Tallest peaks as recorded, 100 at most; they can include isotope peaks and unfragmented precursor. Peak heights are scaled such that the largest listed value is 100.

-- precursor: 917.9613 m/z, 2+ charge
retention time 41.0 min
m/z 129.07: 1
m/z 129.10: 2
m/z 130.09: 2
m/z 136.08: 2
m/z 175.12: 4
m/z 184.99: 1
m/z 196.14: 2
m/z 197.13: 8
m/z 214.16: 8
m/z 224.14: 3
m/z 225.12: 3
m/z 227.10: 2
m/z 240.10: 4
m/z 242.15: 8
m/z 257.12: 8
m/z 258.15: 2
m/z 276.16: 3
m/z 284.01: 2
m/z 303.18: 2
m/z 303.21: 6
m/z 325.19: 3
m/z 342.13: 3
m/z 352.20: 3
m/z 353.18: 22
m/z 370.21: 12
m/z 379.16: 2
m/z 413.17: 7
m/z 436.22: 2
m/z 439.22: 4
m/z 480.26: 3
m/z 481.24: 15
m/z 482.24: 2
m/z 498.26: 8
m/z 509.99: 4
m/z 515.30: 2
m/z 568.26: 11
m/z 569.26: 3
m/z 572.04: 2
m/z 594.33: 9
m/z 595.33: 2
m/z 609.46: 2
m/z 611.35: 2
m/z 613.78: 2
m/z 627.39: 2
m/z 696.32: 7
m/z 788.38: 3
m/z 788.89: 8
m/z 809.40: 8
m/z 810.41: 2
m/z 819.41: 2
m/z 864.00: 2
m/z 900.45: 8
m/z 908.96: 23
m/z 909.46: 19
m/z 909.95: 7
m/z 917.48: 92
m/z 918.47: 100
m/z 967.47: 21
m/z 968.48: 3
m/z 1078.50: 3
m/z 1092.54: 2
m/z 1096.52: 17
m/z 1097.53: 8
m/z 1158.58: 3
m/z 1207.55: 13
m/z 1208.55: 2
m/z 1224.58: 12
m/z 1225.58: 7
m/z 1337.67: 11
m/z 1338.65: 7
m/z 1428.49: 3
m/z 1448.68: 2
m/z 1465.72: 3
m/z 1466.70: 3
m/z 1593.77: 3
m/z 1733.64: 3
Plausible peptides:
* QLQQLQEGTLQEYQ(+0.98)K (prob. 0.99)
Mods: deamidation on Q14; Backbone bonds with an ion: 11 of 14; Measured neutral mass: 1833.908 Da; Order not fixed by the main ion series: Q1-L2, G8-T9, Q14-K15
Identified fragments: y2 +Q(+0.98)K = 276.16, y3 +Y = 439.22, y4 +E = 568.26, y5 +Q = 696.32, y6 +L = 809.40, y8 +GT = 967.47, y9 +E = 1096.52, y10 +Q = 1224.58, y11 +L = 1337.67, y12 +Q = 1465.72, y13 +Q = 1593.77, b2 +QL = 242.15, b3 +Q = 370.21, b4 +Q = 498.26, b5 +L = 611.35, y1-H2O = 129.10, y1-NH3 = 130.09, y2-H2O = 258.15, y9-H2O = 1078.50, y10-NH3 = 1207.55, y12-NH3 = 1448.68, y13-H2O²⁺ = 788.38, b2-H2O = 224.14, b2-NH3 = 225.12, b3-H2O = 352.20, b3-NH3 = 353.18, b4-H2O = 480.26, b4-NH3 = 481.24, b5-NH3 = 594.33, a2 = 214.16, precursor-H2O²⁺ = 908.96, internal QQ = 257.12, Imm-Y = 136.08, b4-NH3 isotope = 482.24, b5-NH3 isotope = 595.33, y6 isotope = 810.41, precursor-H2O²⁺ isotope = 909.46, precursor-H2O²⁺ 2nd isotope = 909.95, y8 isotope = 968.48, y10-NH3 isotope = 1208.55, y10 isotope = 1225.58

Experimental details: Source species: Homo sapiens. Cleavage enzyme: trypsin. Peptides were fragmented with HCD.